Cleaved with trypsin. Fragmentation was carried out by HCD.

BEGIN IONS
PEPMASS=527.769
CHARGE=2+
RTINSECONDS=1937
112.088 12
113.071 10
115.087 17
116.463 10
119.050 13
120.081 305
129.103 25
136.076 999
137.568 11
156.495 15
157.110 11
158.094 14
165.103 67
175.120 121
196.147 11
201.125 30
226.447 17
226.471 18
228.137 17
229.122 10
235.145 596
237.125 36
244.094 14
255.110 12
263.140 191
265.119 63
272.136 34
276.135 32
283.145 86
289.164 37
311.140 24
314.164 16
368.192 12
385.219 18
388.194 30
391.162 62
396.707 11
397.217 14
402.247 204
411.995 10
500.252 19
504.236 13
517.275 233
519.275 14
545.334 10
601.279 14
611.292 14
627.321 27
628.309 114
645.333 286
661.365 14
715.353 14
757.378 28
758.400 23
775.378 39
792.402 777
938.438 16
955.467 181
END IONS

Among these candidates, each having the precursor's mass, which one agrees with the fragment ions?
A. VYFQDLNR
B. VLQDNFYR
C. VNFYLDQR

The answer is A. Count the b and y ions that match: 9 for A, 2 for B and 2 for C.

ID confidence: 0.99
Fragment annotation:
175.120: y1+
289.164: y2+
402.247: y3+
517.275: y4+
645.333: y5+
792.402: y6+
396.707: y6++
955.467: y7+
263.140: b2+
157.110: y1-H2O+
158.094: y1-NH3+
272.136: y2-NH3+
385.219: y3-NH3+
500.252: y4-NH3+
627.321: y5-H2O+
628.309: y5-NH3+
314.164: y5-H2O++
775.378: y6-NH3+
388.194: y6-NH3++
938.438: y7-NH3+
235.145: a2+
228.137: internal-LN
244.094: internal-QD
276.135: internal-FQ
283.145: internal-YF-CO
311.140: internal-YF
391.162: internal-FQD
112.088: imm. R-NH3
120.081: imm. F
136.076: imm. Y